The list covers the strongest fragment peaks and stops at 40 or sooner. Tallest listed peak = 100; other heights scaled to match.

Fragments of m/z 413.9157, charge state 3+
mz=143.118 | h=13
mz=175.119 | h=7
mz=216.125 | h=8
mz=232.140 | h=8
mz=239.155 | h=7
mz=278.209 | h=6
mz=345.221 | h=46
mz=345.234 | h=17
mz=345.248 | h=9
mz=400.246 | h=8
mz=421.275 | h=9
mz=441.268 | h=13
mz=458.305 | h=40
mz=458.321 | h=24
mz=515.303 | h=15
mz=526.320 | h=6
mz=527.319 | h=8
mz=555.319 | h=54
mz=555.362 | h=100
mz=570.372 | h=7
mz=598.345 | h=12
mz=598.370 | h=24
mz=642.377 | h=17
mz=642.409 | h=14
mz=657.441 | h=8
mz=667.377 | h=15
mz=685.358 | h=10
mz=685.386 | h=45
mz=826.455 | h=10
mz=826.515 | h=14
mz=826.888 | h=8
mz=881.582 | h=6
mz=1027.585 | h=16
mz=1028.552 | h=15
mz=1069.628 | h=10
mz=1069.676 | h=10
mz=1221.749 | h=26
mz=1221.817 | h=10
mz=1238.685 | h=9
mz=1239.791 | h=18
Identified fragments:
143.12 a2+
175.12 y1+
232.14 y2+
345.22 y3+
458.31 y4+
526.32 y10-H2O++
527.32 b5+
555.36 y5+
598.35 b6+
667.38 b7-H2O+
685.39 b7+
826.52 y8+
1069.63 y10+
Peptide candidates:
  AVKDLASPLIGR (firm, 99%)
PTMs: none
Elemental formula: C55H98N16O16
Calculated monoisotopic mass: 1238.7347 Da
Error: -7.6 ppm
Intensity explained: 46%
Bonds covered: 9 of 11
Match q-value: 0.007
Protein: G2/mitotic-specific cyclin-B2 (CCNB2, O95067)
Protein positions: 386-397
Species: Homo sapiens
Neutral mass: 1238.725 Da

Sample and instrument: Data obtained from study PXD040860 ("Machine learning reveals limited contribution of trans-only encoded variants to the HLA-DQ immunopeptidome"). Species sampled: Homo sapiens. Sample details: run type: fraction series; strain: IHW09072; material: HLA-homozygous B lymphoblastoid cells; medium: RPMI with 15% fetal bovine serum and sodium pyruvate; extract: HLA-DQ-bound peptides (SPVL3 antibody affinity eluate); fraction: RP-HPLC fraction 20. The peptides went into the measurement without being digested by a protease. The spectra were recorded on TripleTOF 5600.